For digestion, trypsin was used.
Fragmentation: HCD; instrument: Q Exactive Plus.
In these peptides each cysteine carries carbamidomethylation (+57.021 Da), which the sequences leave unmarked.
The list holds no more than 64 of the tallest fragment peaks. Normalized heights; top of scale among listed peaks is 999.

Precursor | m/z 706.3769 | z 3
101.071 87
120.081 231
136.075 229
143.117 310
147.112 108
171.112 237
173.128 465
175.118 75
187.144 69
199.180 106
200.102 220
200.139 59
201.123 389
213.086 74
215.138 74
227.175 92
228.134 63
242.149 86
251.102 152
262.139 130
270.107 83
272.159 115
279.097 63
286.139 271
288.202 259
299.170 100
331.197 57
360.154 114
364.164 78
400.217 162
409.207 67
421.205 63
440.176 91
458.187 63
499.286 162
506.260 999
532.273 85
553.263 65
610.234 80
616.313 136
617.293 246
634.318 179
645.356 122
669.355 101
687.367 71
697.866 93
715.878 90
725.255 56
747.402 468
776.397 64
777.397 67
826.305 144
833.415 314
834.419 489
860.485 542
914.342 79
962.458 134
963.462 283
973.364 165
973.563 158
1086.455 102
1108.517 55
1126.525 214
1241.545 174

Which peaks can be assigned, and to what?
ion	m/z
y1 +K	147.112
y2 +D	262.139
y3 +F	409.207
y4 +P	506.260
y5 +Q	634.318
y6 +I	747.402
y7 +L	860.485
y8 +I	973.563
y13++	715.878
b2 +SI	201.123
b3 +A	272.159
b4 +Q	400.217
b5 +V	499.286
b7 +ST	687.367
y5-H2O	616.313
y5-NH3	617.293
b7-H2O	669.355
b12-H2O	1126.525
a2	173.128
internal-TI-CO	187.144
internal-IL-CO	199.180
internal-AQ	200.102
internal-QV-CO	200.139
internal-PD	213.086
internal-TI	215.138
internal-IL	227.175
internal-QV	228.134
internal-IQ	242.149
internal-PDG	270.107
internal-STP	286.139
internal-AQV	299.170
internal-PFD	360.154
internal-PDGST	458.187
immonium Q	101.071
immonium F	120.081

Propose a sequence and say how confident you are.
SIAQVSTPDGSTILIQPFDK
Confidence: confident

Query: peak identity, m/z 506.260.
m/z 506.260 is labelled y4, which refers to the last 4 residues (PFDK), charge 1+.

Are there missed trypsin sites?
Missed sites: 0.